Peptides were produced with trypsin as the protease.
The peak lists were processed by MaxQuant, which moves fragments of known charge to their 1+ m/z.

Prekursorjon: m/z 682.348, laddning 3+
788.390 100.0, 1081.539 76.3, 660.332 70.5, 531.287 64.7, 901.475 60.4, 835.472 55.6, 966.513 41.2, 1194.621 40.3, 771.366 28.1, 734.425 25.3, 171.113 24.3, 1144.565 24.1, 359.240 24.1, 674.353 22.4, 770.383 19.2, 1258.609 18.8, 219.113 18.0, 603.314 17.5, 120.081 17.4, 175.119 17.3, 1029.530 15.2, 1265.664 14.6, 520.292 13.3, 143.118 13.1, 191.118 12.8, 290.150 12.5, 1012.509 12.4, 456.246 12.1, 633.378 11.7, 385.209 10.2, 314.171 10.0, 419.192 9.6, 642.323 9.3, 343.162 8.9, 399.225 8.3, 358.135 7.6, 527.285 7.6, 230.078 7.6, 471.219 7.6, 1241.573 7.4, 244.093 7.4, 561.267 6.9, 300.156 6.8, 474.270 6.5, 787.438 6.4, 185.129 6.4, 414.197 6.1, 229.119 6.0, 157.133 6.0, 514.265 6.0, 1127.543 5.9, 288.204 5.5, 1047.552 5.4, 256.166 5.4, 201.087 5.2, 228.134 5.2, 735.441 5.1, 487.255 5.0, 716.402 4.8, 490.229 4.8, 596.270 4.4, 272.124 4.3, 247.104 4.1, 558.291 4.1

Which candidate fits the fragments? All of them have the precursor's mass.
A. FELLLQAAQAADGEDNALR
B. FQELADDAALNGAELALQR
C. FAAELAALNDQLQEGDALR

C, sequence FAAELAALNDQLQEGDALR. Matches among the b and y ions: 3 for A, 1 for B and 17 for C.

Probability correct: 0.99
Ions assigned: 175.119 (y1) | 288.204 (y2) | 359.240 (y3) | 474.270 (y4) | 531.287 (y5) | 660.332 (y6) | 788.390 (y7) | 1029.530 (y9) | 1258.609 (y11) | 219.113 (b2) | 290.150 (b3) | 419.192 (b4) | 603.314 (b6) | 674.353 (b7) | 787.438 (b8) | 901.475 (b9) | 1144.565 (b11) | 642.323 (y6-H2O) | 770.383 (y7-H2O) | 771.366 (y7-NH3) | 1012.509 (y9-NH3) | 1241.573 (y11-NH3) | 514.265 (b5-H2O) | 1127.543 (b11-NH3) | 191.118 (a2) | 157.133 (int LA-CO) | 185.129 (int LA) | 201.087 (int AE) | 228.134 (int LN) | 230.078 (int ND) | 244.093 (int DQ) | 256.166 (int LAA) | 272.124 (int AAE) | 300.156 (int DAL) | 314.171 (int AEL) | 343.162 (int LND) | 358.135 (int NDQ) | 385.209 (int AAEL) | 414.197 (int ALND) | 471.219 (int LNDQ) | 120.081 (Imm-F)